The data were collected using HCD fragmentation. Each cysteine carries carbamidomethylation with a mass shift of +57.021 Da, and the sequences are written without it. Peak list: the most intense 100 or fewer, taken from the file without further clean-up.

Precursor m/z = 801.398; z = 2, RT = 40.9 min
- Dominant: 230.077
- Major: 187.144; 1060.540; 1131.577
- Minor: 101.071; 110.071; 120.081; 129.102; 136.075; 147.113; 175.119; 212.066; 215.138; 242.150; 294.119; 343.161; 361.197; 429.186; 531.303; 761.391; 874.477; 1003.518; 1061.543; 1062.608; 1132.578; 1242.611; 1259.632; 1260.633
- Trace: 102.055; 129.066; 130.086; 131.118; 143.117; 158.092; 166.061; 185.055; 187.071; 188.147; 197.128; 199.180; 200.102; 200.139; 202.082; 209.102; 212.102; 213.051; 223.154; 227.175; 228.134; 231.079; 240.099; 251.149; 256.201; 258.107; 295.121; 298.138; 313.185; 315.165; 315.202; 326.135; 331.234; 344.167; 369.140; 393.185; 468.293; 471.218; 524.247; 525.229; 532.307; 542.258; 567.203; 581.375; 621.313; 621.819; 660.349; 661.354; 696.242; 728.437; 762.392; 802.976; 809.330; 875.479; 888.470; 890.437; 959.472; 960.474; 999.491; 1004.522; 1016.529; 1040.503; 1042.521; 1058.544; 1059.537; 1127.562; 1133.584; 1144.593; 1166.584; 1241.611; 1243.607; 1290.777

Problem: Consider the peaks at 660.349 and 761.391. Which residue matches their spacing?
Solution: The observed gap, 101.042, agrees with the residue mass of threonine (T), 101.048.

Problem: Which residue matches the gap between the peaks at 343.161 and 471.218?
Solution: Gap: 128.057 | Match: glutamine (Q) | Residue mass: 128.059

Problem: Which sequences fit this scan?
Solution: DNIQAGELTEGIWR
Reliability: 99%
Competing matches: nothing close

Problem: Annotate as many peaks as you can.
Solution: [(101.071, "imm Q"), (102.055, "imm E"), (129.066, "int AG"), (158.092, "y1-NH3"), (175.119, "y1"), (187.071, "int GE"), (187.144, "int LT-CO"), (188.147, "int LT-CO isotope"), (197.128, "int LT-H2O"), (200.102, "int QA"), (200.139, "int NI-CO"), (202.082, "a2"), (212.066, "b2-H2O"), (213.051, "b2-NH3"), (215.138, "int LT"), (228.134, "int NI"), (230.077, "b2"), (231.079, "b2 isotope"), (240.099, "int AGE-H2O"), (242.150, "int IQ"), (258.107, "int AGE"), (313.185, "int IQA"), (315.165, "a3"), (326.135, "b3-NH3"), (343.161, "b3"), (344.167, "b3 isotope"), (361.197, "y2"), (471.218, "b4"), (524.247, "b5-H2O"), (525.229, "b5-NH3"), (531.303, "y4"), (532.307, "y4 isotope"), (542.258, "b5"), (621.313, "y11-H2O++"), (621.819, "y11-H2O++ isotope"), (660.349, "y5"), (661.354, "y5 isotope"), (761.391, "y6"), (762.392, "y6 isotope"), (874.477, "y7"), (875.479, "y7 isotope"), (1003.518, "y8"), (1004.522, "y8 isotope"), (1042.521, "y9-H2O"), (1060.540, "y9"), (1061.543, "y9 isotope"), (1131.577, "y10"), (1132.578, "y10 isotope"), (1133.584, "y10 2nd isotope"), (1242.611, "y11-NH3"), (1243.607, "y11-NH3 isotope"), (1259.632, "y11"), (1260.633, "y11 isotope")]

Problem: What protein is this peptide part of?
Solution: FACT complex subunit SSRP1 (SSRP1, Q08945), residues 41 to 54.

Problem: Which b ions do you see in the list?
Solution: b2, b3, b4 and b5.

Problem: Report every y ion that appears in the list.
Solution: y1, y2, y4, y5, y6, y7, y8, y9, y10 and y11.